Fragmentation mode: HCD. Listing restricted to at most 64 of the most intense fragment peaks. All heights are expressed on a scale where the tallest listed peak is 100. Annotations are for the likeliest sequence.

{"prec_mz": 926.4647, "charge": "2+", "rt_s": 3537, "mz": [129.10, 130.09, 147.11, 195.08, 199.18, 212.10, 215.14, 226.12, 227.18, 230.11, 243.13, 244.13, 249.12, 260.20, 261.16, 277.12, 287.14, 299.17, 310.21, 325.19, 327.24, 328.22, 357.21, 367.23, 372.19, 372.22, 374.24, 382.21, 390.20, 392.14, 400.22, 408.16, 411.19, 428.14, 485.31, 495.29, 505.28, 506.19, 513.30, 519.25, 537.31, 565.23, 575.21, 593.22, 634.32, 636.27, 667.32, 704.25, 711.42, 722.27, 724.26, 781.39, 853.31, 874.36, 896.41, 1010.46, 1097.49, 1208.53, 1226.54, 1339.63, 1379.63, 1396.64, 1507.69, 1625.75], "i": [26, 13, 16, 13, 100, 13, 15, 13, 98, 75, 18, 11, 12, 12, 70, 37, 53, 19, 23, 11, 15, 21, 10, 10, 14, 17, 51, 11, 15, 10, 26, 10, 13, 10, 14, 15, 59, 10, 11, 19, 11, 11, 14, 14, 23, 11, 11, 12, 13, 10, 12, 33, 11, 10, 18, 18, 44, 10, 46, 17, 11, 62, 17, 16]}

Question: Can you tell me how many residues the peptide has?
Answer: 16 residues long.

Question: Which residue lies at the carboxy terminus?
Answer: That is lysine (K).

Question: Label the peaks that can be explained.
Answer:
147.11  y1+ +K
261.16  y2+ +N
374.24  y3+ +L
505.28  y4+ +M
634.32  y5+ +E
781.39  y6+ +F
896.41  y7+ +D
1010.46  y8+ +N
1097.49  y9+ +S
1226.54  y10+ +E
1339.63  y11+ +L
1396.64  y12+ +G
1625.75  y14+ +TQ
227.18  b2+ +LL
328.22  b3+ +T
513.30  b5+ +QG
129.10  y1-H2O+
130.09  y1-NH3+
244.13  y2-NH3+
357.21  y3-NH3+
1208.53  y10-H2O+
1507.69  y13-NH3+
310.21  b3-H2O+
495.29  b5-H2O+
199.18  a2+
485.31  a5+
212.10  internal TQ-H2O
215.14  internal LT
230.11  internal TQ
243.13  internal LE
249.12  internal FE-CO
277.12  internal FE
287.14  internal TQG
299.17  internal QGL
392.14  internal DFE
400.22  internal LTQG
408.16  internal FEM
506.19  internal NDFE

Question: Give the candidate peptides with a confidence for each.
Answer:
#1 LLTQGLESNDFEMLNK 0.99

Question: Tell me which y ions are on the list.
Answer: y1, y2, y3, y4, y5, y6, y7, y8, y9, y10, y11, y12 and y14.

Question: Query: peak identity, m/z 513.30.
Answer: m/z: 513.30 | Ion: b5+ | Description: the first 5 residues (LLTQG), charge 1+